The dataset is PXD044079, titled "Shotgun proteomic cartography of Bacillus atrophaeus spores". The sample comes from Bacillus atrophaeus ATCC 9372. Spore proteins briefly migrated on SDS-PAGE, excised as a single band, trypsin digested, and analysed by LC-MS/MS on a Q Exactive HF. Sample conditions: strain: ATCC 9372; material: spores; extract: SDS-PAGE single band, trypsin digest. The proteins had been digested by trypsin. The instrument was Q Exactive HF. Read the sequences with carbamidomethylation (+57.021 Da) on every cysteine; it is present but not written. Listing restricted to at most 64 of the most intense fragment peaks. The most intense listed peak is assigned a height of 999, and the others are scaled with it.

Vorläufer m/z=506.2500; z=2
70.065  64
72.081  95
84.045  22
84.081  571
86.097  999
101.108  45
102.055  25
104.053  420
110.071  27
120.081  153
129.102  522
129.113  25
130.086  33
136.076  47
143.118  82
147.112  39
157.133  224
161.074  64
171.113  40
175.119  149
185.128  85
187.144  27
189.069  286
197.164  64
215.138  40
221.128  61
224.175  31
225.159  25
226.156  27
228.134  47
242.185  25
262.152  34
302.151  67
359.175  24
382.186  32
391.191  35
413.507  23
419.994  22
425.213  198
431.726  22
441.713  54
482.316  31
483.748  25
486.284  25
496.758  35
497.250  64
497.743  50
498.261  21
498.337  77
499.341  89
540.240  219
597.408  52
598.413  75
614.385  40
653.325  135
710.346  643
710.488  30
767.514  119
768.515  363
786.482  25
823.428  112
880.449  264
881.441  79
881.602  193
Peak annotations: 86.097 is imm L/I, 710.346 is y6, 104.053 is imm M, 189.069 is b2, 880.449 is y8, 540.240 is y4, 425.213 is y3, 175.119 is y1, 653.325 is y5, 823.428 is y7, 143.118 is internal GL-CO, 302.151 is b3, 161.074 is a2, 228.134 is internal GLG, 136.076 is imm Y, 171.113 is internal GL, 262.152 is y2, 129.113 is imm R, 359.175 is b4, 431.726 is y8-H2O++
Peptide call: MGLGLDYSR (confident, 99%)
Modified residues: none
Calculated mass: 1010.4855 Da
Bond coverage: 8 of 8
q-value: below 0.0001
Measured neutral mass: 1010.485 Da
Likely interfering peptide: KLGIVPILR (2+, m/z 504.85): 242.185 is b2, 498.337 is y4, 597.408 is y5, 710.488 is y6, 767.514 is y7